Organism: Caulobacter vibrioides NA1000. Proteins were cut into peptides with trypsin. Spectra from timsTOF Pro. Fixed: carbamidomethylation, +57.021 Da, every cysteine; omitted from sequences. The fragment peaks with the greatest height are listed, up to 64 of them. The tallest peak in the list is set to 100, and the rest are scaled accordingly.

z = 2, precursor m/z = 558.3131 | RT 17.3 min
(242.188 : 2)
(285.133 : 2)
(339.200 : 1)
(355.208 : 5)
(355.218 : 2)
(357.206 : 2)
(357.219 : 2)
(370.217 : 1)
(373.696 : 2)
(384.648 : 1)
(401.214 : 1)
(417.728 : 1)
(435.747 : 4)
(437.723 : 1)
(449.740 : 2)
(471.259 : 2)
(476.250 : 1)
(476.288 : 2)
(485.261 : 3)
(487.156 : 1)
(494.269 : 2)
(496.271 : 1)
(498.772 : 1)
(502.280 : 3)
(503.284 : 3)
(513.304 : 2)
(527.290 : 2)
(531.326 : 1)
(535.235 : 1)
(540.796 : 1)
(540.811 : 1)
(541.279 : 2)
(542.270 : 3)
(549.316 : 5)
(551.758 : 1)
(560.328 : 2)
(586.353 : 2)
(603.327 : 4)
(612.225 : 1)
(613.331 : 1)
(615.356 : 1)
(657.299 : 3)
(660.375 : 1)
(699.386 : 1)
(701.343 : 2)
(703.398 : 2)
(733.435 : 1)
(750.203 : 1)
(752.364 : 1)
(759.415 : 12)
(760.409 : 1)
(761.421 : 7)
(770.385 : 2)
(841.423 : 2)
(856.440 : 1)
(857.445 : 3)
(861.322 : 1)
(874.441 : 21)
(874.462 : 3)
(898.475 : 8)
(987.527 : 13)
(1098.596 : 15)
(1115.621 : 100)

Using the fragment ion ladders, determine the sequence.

For precursor m/z 558.3131 and charge 2+: neutral mass 1114.612 Da.

y ladder as read from the C-terminus, with water plus a proton (19.018) as the base:
y(n) 355.208: +336.190 = a gap, not read here
y(n) 502.280: +147.072 = F
y(n) 603.327: +101.047 = T
y(n) 759.415: +156.088 = a gap, perhaps R, or G + V
y(n) 874.441: +115.026 = D
y(n) 987.527: +113.086 = L/I
Subtract the last y ion from the whole peptide (MH+): 128.09 = K

Reading from the N-terminal end, the b series starts at a proton (1.007):
b2 242.188: +241.181 = a gap, perhaps K + L/I
b3 357.219: +115.031 = D
b(n) 513.304: +156.085 = a gap, perhaps R, or G + V
b(n) 761.421: +248.117 = a gap, perhaps F + T
b(n) 898.475: +137.054 = H
Between the last b ion and the whole peptide (MH+ - H2O): 199.13 = a gap, perhaps A + K

These steps get as far as KLD{156.085}TFH{199.13}, leaving the gaps open. L = Leu or Ile.

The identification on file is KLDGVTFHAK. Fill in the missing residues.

GV weighs 156.090, for the gap of 156.085.
AK weighs 199.132, for the gap of 199.13.
Its calculated mass is 1114.613 Da, and the precursor gives 1114.612.

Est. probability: 0.99
Fragment ions: b2 = 242.188; b3-H2O = 339.200; y3 = 355.208; b3 = 357.219; y8++ = 437.723; b8++ = 449.740; b9-H2O++ = 476.250; b9++ = 485.261; y9++ = 494.269; b5-NH3 = 496.271; y4 = 502.280; b5 = 513.304; prec-H2O++ = 549.316; y5 = 603.327; y7 = 759.415; b7 = 761.421; y8-H2O = 856.440; y8 = 874.441; b8 = 898.475; y9 = 987.527; prec = 1115.621